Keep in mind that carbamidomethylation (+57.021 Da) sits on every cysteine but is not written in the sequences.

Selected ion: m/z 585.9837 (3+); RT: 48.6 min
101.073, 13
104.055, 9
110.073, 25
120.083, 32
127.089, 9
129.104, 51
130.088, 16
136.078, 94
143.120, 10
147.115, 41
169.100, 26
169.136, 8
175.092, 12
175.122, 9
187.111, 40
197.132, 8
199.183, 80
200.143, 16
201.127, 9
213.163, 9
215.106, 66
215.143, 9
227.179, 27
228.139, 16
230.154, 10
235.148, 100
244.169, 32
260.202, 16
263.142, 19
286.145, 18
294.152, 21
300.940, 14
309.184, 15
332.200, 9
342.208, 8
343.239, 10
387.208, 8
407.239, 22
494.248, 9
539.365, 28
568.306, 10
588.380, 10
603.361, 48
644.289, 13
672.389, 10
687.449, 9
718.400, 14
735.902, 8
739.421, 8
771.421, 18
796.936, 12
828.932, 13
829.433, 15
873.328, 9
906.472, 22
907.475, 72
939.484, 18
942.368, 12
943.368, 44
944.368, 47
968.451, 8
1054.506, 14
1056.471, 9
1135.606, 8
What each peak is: {"y1 +K": 147.115, "y2 +M(+15.99)": 294.152, "y3 +L": 407.239, "y5 +PV": 603.361, "y12++": 735.902, "y13++ +A": 771.421, "y14++ +D": 828.932, "b2 +VD": 215.106, "b3 +A": 286.145, "y1-H2O": 129.104, "y1-NH3": 130.088, "y2-CH4SO": 230.154, "y3-CH4SO": 343.239, "y5-CH4SO": 539.365, "y13-CH4SO++": 739.421, "y14-CH4SO++": 796.936, "a2": 187.111, "int AFL": 332.200, "immonium Q": 101.073, "immonium M": 104.055, "immonium H": 110.073, "immonium F": 120.083, "y14++ 13C": 829.433}
Proposed peptide: VDAFLNHQIDPVLM(+15.99)K (0.99)
Modified residues: oxidation on M14; Explained intensity: 37%; Bonds covered: 7 of 14; Source protein: Xanthine phosphoribosyltransferase (xpt, A0A1D2K871); Position in protein: 22-36; Protein's organism: Brochothrix thermosphacta; Neutral mass: 1754.929 Da; Order taken from the database: F4-D10, P11-V12

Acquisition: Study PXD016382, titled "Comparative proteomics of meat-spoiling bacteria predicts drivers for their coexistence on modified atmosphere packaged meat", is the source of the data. Recorded for this sample: material: bacterial cells; medium: meat simulation medium; time: exponential growth phase. The digestion used trypsin. Instrument: Q Exactive HF-X (fragmentation by HCD).